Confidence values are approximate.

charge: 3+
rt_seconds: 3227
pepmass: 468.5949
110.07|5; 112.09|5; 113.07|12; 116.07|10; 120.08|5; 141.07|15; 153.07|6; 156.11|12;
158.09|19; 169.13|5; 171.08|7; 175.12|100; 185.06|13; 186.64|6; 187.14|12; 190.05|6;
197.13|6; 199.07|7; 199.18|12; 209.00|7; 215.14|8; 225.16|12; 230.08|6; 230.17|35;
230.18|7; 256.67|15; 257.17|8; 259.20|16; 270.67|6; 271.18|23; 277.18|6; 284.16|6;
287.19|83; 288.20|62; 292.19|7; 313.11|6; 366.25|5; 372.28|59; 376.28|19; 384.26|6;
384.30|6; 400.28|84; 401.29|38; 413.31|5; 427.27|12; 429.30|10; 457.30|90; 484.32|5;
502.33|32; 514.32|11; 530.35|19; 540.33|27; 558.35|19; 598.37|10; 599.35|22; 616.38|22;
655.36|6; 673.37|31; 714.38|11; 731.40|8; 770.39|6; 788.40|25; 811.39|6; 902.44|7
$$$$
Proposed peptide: (+229.16)-GLGTDDNTLIR
Match confidence: very high
Modifications: a TMT 6/10/11-plex tag on the N-terminus | Molecular formula: C56[13C]4H103N16[15N]O21 | Calculated mass: 1402.7619 Da | Mass error: +0.7 ppm | Intensity explained: 78% | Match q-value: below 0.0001 | Taxon: Homo sapiens
Interpreted peaks: 112.09 = imm(R-NH3), 158.09 = y1-NH3, 175.12 = y1, 187.14 = internal TL-CO, 197.13 = internal TL-H2O, 215.14 = internal TL, 230.08 = internal DN, 230.17 = cleaved tag, 259.20 = a1, 271.18 = y2-NH3, 287.19 = b1, 288.20 = y2, 372.28 = a2, 384.26 = y3-NH3, 400.28 = b2, 401.29 = y3, 429.30 = a3, 457.30 = b3, 484.32 = y4-H2O, 502.33 = y4, 530.35 = a4, 540.33 = b4-H2O, 558.35 = b4, 598.37 = y5-H2O, 599.35 = y5-NH3, 616.38 = y5, 655.36 = b5-H2O, 673.37 = b5, 714.38 = y6-NH3, 731.40 = y6, 770.39 = b6-H2O, 788.40 = b6, 902.44 = b7

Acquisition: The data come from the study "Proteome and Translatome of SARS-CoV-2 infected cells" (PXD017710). Taxonomy: Homo sapiens. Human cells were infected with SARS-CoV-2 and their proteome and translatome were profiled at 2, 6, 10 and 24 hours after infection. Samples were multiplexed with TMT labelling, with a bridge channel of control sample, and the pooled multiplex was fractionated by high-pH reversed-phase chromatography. Protease: trypsin. The fragmentation method was HCD, and the measurements were made on Q Exactive HF.